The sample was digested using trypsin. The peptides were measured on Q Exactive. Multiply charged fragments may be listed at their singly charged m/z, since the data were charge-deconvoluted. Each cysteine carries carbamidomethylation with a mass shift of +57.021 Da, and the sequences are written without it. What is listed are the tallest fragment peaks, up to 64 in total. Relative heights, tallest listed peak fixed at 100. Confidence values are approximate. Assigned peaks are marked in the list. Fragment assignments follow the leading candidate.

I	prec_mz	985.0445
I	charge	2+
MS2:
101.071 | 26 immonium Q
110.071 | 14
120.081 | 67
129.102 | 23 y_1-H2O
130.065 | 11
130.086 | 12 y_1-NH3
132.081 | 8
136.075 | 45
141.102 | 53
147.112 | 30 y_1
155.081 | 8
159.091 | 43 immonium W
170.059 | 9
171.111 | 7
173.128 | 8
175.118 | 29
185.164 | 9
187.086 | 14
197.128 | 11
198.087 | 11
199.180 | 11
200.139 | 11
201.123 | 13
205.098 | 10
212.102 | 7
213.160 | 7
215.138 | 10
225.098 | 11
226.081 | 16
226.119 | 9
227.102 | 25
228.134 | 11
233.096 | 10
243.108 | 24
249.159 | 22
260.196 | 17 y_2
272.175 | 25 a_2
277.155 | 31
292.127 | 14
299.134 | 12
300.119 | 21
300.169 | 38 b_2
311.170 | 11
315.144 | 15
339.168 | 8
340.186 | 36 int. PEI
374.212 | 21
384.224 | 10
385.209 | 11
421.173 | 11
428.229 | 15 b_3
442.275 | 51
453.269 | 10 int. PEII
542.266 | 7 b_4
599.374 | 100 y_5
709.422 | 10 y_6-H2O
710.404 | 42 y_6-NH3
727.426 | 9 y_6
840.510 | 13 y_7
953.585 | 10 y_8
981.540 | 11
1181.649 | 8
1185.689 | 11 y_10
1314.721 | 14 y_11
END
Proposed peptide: LWQNLETMLIQPEIIK (0.98)
Molecular formula: C91H149N21O25S; Precursor mass error: -0.5 ppm; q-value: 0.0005; Neutral mass: 1968.074 Da; Order taken from the database: L1-W2, T7-M8, P12-I14